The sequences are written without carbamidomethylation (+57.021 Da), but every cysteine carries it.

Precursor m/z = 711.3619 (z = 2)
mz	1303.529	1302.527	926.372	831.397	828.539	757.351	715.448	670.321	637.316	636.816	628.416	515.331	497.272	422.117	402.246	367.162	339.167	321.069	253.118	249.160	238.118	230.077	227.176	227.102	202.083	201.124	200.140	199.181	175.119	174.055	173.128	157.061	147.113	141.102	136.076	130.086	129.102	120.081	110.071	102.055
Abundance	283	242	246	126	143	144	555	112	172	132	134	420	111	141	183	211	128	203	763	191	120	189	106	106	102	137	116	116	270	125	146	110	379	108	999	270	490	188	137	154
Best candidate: no peptide assigned
Neutral mass: 1420.709 Da

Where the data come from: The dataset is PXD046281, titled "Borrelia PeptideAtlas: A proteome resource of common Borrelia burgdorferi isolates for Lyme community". The analysed material came from Borreliella burgdorferi.